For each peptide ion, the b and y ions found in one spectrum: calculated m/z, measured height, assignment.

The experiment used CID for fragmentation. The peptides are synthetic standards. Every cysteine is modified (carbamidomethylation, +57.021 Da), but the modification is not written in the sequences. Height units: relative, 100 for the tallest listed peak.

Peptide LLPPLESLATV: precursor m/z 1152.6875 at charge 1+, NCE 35
    421.281[0.2%] "b4+"
    490.287[0.1%] "y5+"
    534.365[0.2%] "b5+"
    619.330[1.8%] "y6+"
    663.408[3.2%] "b6+"
    732.414[1.0%] "y7+"
    750.440[4.6%] "b7+"
    829.467[0.9%] "y8+"
    863.524[15.6%] "b8+"
    926.519[100.0%] "y9+"
    934.561[27.5%] "b9+"
    1035.609[21.9%] "b10+"
    1039.603[0.2%] "y10+"

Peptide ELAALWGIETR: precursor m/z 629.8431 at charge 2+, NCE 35
    243.134[8.6%] "b2+"
    276.167[17.1%] "y2+"
    288.161[2.7%] "y5++"
    314.171[6.3%] "b3+"
    381.201[4.3%] "y6++"
    385.208[29.6%] "b4+"
    405.209[27.4%] "y3+"
    473.261[7.8%] "y8++"
    498.292[54.8%] "b5+"
    508.780[13.6%] "y9++"
    518.293[13.7%] "y4+"
    565.322[17.2%] "y10++"
    575.315[100.0%] "y5+"
    684.372[30.4%] "b6+"
    741.393[20.1%] "b7+"
    761.394[98.3%] "y6+"
    854.477[18.5%] "b8+"
    874.478[68.2%] "y7+"
    945.515[52.3%] "y8+"
    983.520[17.2%] "b9+"
    1016.552[18.2%] "y9+"
    1084.567[4.5%] "b10+"
    1129.636[0.6%] "y10+"

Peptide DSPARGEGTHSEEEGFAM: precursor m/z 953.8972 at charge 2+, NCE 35
    300.119[0.1%] "b3+"
    368.164[0.3%] "y3+"
    371.156[0.3%] "b4+"
    425.185[0.7%] "y4+"
    436.199[0.1%] "b9++"
    504.728[0.7%] "b10++"
    527.257[2.7%] "b5+"
    548.244[0.8%] "b11++"
    554.228[1.8%] "y5+"
    569.229[0.4%] "y10++"
    584.279[1.1%] "b6+"
    597.740[0.1%] "y11++"
    612.766[2.8%] "b12++"
    662.262[0.6%] "y12++"
    677.287[9.1%] "b13++"
    683.271[2.1%] "y6+"
    713.321[12.7%] "b7+"
    741.808[22.0%] "b14++"
    768.823[1.4%] "y14++"
    770.319[28.1%] "b15++"
    770.343[28.1%] "b8+"
    804.341[2.3%] "y15++"
    812.313[2.9%] "y7+"
    843.853[80.3%] "b16++"
    852.868[25.5%] "y16++"
    871.390[10.7%] "b9+"
    879.372[100.0%] "b17++"
    896.384[53.8%] "y17++"
    899.345[3.9%] "y8+"
    1008.449[19.5%] "b10+"
    1036.404[7.3%] "y9+"
    1095.481[6.2%] "b11+"
    1137.452[1.7%] "y10+"
    1194.473[6.9%] "y11+"
    1224.524[10.5%] "b12+"
    1323.516[0.7%] "y12+"
    1353.567[8.0%] "b13+"
    1380.537[3.2%] "y13+"
    1482.609[3.4%] "b14+"
    1536.638[0.8%] "y14+"
    1539.631[1.2%] "b15+"
    1607.675[0.6%] "y15+"
    1686.699[0.2%] "b16+"
    1704.728[0.2%] "y16+"
    1757.736[0.1%] "b17+"